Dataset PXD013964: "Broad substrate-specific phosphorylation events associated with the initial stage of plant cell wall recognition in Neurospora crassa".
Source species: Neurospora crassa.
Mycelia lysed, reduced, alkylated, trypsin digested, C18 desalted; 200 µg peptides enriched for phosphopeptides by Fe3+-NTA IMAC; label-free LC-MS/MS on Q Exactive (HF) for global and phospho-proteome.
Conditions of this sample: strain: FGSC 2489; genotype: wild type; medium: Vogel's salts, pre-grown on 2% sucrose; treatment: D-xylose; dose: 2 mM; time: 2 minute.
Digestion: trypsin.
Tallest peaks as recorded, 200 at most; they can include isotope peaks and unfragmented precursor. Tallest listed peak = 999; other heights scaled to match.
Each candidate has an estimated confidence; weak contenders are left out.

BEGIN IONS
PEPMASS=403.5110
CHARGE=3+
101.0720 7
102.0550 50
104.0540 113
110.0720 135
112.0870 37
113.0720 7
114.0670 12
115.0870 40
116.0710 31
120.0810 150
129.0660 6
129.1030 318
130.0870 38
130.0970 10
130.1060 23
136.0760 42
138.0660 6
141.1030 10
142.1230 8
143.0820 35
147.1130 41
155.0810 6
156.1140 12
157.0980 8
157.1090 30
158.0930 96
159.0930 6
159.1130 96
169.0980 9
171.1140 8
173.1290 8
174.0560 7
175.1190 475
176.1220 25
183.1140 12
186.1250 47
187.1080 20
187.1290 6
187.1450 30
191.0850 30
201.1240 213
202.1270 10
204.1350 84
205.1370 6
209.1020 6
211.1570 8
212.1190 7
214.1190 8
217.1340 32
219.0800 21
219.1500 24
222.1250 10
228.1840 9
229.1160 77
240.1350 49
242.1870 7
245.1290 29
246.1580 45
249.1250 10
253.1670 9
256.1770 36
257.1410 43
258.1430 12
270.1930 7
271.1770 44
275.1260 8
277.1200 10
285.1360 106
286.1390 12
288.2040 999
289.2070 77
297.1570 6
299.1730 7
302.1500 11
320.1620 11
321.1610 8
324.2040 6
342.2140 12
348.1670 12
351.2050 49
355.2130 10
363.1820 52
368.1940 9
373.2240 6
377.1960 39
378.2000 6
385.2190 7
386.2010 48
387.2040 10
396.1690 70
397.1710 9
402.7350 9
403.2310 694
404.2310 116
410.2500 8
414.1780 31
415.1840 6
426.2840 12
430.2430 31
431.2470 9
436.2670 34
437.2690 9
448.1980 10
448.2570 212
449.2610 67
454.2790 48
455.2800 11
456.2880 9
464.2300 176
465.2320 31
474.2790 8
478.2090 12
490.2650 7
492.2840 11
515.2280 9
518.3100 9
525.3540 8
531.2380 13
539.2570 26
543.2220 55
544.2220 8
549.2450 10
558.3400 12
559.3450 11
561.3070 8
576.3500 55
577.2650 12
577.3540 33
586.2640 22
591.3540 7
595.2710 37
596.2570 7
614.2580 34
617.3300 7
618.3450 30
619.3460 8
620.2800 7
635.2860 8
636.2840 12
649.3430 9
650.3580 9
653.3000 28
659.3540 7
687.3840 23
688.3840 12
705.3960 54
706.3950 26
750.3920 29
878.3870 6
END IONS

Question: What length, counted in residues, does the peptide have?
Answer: The peptide has 10 residues.

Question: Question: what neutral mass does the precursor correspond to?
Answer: 1207.511 Da [(m/z − 1.00728) × 3].

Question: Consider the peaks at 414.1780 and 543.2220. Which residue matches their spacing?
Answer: Observed 129.0440, residue mass 129.0426, matched to glutamate (E).

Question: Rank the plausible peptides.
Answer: HFEEAMSMAR
Estimated probability: 99%

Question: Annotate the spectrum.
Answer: [(175.12, "y1"), (246.16, "y2"), (377.20, "y3"), (464.23, "y4"), (595.27, "y5"), (285.14, "b2"), (414.18, "b3"), (543.22, "b4"), (614.26, "b5"), (157.11, "y1-H2O"), (158.09, "y1-NH3"), (577.27, "y5-H2O"), (396.17, "b3-H2O"), (257.14, "a2"), (515.23, "a4"), (586.26, "a5"), (102.06, "immonium E"), (104.05, "immonium M"), (110.07, "immonium H"), (112.09, "immonium R-NH3"), (120.08, "immonium F"), (176.12, "y1 13C"), (258.14, "a2 13C"), (286.14, "b2 13C"), (378.20, "y3 13C"), (397.17, "b3-H2O 13C"), (415.18, "b3 13C"), (465.23, "y4 13C"), (544.22, "b4 13C")]

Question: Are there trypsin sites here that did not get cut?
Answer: None.